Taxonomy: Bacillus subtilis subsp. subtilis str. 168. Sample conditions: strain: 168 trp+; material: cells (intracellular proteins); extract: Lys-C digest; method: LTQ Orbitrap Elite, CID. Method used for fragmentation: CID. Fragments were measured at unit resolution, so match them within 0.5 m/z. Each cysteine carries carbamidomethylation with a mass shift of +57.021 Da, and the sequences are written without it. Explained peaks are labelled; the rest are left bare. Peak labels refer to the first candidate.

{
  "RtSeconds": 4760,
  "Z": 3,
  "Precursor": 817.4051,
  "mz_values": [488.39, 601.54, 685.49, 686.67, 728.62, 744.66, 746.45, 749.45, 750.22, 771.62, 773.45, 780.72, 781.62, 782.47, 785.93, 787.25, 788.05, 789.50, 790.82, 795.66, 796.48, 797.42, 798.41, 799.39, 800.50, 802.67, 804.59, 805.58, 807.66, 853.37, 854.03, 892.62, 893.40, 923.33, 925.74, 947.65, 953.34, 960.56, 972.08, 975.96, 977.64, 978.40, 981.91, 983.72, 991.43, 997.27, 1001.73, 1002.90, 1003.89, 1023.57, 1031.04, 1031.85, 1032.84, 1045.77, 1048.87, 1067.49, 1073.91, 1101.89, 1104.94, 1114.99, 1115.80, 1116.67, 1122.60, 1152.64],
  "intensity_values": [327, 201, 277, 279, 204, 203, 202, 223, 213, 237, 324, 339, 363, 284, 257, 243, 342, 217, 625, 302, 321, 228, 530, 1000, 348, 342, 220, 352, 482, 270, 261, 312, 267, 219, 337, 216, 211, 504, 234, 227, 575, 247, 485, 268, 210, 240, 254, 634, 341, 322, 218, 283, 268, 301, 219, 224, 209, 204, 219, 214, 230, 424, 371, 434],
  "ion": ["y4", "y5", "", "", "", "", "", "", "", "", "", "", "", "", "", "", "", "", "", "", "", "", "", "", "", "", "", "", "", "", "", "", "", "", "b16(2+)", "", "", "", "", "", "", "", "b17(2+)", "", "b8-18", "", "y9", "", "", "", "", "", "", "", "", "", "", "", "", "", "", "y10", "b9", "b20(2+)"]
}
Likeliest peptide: DVEQCVYDILVDDADVIDIIK
Match confidence: 85%
Formula: C107H172N24O39S
Calculated monoisotopic mass: 2449.1934 Da
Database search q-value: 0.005
Source protein: Sporulation initiation inhibitor protein Soj (soj, P37522)
Stretches of unproven order: D1-I9, L10-V11, D13-V16, D18-I20